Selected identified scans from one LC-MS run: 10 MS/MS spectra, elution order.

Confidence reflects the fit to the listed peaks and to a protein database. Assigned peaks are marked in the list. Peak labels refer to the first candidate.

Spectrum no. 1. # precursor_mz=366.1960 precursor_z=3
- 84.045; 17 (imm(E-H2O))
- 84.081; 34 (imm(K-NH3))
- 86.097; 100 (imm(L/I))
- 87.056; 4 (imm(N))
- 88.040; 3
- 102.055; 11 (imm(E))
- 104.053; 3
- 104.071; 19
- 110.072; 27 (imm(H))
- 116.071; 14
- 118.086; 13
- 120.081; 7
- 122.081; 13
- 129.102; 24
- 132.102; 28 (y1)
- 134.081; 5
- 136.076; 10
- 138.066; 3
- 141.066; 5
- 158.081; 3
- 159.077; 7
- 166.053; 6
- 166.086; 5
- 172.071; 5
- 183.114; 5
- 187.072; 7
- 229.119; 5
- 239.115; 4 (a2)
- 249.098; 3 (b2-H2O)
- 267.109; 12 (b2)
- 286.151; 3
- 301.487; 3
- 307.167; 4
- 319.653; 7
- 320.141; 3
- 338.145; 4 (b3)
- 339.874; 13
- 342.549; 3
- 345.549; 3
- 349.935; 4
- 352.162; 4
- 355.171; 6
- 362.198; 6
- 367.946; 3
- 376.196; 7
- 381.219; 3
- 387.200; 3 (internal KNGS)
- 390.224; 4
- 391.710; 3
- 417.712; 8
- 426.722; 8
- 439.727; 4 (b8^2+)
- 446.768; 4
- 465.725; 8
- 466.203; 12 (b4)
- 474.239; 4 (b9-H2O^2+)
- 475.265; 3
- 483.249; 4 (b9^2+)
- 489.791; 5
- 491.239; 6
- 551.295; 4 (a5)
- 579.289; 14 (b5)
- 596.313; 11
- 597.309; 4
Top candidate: HEAQLKNGSL
Certainty: 99%
Next best: nothing close
Theoretical neutral mass: 1095.5673 Da

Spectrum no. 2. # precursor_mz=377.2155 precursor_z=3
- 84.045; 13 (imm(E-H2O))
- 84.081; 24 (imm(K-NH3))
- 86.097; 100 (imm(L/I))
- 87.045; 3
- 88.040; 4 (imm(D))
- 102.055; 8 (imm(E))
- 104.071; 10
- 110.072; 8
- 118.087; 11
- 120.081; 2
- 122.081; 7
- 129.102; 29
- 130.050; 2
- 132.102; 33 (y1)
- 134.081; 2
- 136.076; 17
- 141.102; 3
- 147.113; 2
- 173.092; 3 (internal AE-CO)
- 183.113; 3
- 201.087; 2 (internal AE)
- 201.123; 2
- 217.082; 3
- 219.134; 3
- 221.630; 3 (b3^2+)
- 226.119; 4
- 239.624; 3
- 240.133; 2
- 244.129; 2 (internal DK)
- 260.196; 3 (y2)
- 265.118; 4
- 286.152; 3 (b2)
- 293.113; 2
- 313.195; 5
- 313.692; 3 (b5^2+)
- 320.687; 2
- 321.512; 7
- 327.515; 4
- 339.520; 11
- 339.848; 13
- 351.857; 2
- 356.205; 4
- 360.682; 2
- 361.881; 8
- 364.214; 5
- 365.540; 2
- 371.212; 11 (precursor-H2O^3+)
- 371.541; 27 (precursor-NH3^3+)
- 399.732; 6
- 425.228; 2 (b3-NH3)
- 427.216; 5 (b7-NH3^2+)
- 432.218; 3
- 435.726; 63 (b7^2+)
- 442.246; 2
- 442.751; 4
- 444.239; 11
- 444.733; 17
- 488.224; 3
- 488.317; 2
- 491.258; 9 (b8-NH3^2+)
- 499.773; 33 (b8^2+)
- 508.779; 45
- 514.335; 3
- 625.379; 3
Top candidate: RERLAEDKL
Certainty: 99%
Next best: nothing close
Theoretical neutral mass: 1128.6251 Da

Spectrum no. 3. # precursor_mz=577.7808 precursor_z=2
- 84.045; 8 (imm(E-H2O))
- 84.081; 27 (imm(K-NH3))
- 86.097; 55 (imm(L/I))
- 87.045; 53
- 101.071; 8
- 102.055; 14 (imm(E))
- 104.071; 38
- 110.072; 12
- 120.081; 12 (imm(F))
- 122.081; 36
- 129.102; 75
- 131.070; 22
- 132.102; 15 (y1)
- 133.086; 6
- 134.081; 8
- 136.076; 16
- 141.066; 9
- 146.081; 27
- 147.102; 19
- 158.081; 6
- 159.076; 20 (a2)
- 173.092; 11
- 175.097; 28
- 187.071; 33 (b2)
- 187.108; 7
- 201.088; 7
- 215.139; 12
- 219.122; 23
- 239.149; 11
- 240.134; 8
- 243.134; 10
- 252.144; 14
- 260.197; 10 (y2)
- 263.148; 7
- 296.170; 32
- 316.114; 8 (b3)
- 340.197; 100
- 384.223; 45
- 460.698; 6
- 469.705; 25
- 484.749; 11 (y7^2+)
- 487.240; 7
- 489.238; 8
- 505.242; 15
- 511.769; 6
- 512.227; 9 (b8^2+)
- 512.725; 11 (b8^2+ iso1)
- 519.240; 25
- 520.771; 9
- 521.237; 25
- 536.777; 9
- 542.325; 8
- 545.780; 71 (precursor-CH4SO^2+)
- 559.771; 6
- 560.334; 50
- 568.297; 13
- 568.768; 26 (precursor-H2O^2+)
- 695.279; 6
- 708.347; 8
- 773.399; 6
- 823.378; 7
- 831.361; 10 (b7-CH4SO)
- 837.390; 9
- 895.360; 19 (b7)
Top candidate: GEEFRM[Oxidation]EKL
Certainty: 98%
Next best: nothing close
Theoretical neutral mass: 1153.5438 Da

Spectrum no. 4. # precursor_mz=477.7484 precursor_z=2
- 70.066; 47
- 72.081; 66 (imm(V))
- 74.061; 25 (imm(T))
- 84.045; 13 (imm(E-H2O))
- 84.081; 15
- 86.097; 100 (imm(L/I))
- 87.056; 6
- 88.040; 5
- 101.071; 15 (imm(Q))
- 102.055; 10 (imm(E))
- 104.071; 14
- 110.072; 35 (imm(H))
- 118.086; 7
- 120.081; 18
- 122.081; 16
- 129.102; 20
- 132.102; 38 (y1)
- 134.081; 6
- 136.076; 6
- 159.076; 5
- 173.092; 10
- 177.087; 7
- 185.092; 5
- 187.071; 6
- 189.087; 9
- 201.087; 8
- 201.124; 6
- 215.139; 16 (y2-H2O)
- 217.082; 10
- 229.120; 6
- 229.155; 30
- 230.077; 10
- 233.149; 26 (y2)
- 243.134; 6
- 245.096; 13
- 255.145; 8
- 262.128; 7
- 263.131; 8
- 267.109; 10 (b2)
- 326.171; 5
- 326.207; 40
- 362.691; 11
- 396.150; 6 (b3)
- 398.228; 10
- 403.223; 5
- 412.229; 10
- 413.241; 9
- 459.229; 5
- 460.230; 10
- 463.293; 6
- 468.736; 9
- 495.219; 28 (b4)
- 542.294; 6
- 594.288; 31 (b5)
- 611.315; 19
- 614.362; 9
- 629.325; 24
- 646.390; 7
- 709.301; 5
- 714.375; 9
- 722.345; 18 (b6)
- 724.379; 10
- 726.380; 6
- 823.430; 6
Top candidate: HEEVVQTL
Certainty: 99%
Next best: nothing close
Theoretical neutral mass: 953.4818 Da

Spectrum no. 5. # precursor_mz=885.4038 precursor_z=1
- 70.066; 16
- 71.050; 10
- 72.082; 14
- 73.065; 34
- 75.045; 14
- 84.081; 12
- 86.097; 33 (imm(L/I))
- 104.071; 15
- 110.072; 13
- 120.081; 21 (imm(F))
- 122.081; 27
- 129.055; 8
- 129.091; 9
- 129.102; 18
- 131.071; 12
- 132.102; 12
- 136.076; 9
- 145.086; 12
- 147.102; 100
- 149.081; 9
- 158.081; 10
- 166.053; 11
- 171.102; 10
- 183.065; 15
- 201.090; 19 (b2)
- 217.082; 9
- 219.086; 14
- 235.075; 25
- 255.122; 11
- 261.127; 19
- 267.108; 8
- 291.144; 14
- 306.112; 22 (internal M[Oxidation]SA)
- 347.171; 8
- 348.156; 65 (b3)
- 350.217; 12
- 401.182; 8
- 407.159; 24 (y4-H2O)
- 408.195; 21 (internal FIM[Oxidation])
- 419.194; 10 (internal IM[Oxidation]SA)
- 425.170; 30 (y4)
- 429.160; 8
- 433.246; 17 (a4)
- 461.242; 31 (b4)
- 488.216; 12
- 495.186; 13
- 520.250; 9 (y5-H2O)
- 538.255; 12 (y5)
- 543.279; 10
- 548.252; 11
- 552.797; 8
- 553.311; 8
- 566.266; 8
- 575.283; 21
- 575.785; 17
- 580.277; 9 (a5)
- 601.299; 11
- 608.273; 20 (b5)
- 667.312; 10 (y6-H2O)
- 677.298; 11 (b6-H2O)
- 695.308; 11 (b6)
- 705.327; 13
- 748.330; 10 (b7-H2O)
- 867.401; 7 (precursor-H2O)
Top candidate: AEFIM[Oxidation]SAT
Certainty: 99%
Next best: nothing close
Theoretical neutral mass: 884.3950 Da

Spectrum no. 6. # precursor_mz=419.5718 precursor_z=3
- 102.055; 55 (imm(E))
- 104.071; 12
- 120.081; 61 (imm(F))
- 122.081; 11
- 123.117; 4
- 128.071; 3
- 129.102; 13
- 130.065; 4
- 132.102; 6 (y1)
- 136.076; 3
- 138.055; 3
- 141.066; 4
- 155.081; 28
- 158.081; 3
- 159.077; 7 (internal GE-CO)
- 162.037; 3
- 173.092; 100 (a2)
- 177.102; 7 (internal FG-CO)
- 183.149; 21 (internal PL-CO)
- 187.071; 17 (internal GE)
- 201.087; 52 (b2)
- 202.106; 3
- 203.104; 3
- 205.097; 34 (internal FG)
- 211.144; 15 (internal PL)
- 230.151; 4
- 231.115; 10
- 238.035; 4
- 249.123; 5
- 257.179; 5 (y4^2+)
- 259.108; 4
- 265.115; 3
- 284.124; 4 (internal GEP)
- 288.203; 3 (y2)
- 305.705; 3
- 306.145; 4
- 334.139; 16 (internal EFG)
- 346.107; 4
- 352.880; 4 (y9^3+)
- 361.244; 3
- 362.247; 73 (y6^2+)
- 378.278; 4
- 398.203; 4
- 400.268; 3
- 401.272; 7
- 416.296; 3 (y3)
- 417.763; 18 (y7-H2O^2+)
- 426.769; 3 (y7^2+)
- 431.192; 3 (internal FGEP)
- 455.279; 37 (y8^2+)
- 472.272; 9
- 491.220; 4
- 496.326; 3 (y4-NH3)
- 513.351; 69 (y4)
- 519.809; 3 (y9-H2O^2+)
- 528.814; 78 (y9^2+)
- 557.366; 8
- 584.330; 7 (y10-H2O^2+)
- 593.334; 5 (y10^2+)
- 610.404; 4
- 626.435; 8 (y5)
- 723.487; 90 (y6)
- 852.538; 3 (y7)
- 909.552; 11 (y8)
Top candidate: AEFGEPLPKRL
Certainty: 99%
Next best: nothing close
Theoretical neutral mass: 1255.6925 Da

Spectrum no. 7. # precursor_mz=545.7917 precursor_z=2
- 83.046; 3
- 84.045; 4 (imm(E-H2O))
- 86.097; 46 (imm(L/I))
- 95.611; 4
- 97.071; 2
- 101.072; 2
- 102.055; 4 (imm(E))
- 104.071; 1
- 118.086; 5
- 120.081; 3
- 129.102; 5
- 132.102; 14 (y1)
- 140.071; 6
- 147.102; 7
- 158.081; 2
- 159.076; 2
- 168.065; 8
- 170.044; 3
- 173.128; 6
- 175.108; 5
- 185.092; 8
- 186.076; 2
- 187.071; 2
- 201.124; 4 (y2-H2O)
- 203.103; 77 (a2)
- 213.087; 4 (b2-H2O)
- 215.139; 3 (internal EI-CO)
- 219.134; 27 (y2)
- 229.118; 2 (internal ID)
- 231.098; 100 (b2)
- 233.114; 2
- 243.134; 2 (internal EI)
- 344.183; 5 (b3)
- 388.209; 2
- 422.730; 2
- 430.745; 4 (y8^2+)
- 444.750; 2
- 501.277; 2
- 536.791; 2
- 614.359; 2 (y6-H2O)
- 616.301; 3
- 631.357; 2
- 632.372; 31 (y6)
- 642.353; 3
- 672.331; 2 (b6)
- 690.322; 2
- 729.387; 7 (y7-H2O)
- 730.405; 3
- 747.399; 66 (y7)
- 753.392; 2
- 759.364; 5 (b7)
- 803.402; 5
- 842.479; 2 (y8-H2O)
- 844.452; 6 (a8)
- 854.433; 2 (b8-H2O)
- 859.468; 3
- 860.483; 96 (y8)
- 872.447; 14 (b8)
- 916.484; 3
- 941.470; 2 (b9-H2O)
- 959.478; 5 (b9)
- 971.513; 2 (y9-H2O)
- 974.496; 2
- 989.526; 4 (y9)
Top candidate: TEIDGRSISL
Certainty: 99%
Next best: nothing close
Theoretical neutral mass: 1089.5666 Da

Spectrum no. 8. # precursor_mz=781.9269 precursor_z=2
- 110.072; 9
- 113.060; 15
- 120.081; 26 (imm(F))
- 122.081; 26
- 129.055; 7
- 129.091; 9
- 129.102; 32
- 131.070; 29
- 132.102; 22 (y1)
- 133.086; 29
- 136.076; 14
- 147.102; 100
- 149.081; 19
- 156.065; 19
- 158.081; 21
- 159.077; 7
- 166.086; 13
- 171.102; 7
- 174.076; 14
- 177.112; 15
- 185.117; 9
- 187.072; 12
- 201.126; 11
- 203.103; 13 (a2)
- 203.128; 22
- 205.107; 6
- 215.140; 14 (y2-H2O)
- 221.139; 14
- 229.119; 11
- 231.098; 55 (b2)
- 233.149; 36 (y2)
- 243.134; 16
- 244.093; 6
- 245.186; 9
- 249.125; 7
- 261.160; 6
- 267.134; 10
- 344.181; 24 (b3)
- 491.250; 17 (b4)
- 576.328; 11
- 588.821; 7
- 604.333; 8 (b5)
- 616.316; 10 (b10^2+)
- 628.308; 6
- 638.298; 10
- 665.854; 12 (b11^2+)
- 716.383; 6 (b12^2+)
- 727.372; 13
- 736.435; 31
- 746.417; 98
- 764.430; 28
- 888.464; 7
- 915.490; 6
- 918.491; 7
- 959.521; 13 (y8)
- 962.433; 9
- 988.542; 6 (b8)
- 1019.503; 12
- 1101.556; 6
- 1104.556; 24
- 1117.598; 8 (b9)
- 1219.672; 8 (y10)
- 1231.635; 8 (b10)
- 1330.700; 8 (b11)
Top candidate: TEIFIKQQENVTL
Certainty: 99%
Next best: nothing close
Theoretical neutral mass: 1561.8352 Da

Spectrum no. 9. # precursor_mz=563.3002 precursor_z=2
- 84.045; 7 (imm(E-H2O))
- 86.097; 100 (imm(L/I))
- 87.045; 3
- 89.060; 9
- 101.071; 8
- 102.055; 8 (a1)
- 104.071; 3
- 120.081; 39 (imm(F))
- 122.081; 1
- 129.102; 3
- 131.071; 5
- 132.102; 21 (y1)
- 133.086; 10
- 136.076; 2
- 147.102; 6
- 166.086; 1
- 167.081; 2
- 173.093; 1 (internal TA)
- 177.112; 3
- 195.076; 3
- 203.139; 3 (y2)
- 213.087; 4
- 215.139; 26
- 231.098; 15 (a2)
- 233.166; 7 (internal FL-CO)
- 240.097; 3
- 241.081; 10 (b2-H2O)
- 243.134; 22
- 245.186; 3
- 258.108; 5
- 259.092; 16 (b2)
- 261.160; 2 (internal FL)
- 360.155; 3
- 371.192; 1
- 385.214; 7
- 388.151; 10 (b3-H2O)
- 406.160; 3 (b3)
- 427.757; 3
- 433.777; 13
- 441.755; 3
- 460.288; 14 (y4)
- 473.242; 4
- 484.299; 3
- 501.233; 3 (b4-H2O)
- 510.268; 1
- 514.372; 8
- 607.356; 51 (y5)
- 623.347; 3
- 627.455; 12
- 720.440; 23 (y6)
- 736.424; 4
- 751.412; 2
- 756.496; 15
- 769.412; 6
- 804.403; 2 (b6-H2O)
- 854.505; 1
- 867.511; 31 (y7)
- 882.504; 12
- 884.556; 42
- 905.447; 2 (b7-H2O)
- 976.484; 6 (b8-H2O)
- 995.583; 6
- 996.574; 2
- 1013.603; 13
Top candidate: EEFLFRTAL
Certainty: 99%
Next best: nothing close
Theoretical neutral mass: 1124.5866 Da
Probable co-eluting peptide: IEQEIRILL [z=2] - 243.134 [b2] | 245.186 [y2] | 371.192 [b3] | 514.372 [y4] | 627.455 [y5] | 756.496 [y6] | 882.504 [b7] | 884.556 [y7] | 995.583 [b8] | 1013.603 [y8]

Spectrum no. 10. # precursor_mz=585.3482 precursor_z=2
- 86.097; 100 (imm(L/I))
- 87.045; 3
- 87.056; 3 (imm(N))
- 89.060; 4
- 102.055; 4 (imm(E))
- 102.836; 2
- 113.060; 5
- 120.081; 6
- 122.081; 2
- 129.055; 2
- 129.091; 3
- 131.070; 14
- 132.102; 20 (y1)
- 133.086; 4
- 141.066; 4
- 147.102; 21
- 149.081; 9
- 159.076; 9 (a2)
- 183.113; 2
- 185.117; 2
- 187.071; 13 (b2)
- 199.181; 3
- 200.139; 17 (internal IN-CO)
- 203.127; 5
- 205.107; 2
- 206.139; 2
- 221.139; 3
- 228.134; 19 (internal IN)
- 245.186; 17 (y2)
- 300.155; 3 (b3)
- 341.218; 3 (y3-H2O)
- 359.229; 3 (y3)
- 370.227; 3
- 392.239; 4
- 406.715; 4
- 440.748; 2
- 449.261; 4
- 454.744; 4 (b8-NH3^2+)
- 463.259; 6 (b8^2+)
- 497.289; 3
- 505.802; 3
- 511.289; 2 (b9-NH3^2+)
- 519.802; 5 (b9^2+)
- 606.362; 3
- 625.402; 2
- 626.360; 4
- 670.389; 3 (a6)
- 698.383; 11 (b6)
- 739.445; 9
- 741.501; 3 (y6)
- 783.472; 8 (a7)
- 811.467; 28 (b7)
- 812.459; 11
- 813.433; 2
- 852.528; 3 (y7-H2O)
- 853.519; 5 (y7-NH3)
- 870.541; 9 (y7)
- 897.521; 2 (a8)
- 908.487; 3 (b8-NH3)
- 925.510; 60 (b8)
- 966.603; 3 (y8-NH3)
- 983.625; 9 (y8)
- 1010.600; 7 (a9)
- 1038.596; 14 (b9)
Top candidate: GEIERLINLL
Certainty: 99%
Next best: nothing close
Theoretical neutral mass: 1168.6816 Da

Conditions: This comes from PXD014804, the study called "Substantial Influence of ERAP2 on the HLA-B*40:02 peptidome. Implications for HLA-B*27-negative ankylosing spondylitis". Sample organism: Homo sapiens. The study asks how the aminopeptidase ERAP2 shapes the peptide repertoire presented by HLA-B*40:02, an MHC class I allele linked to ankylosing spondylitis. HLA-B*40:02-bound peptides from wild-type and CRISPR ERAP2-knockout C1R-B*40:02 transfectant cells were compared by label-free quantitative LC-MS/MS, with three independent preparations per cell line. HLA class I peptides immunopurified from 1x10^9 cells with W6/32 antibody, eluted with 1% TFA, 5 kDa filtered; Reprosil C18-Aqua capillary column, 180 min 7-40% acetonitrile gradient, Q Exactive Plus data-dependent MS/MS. The workflow contained no protease digestion step. Spectra were acquired by HCD fragmentation.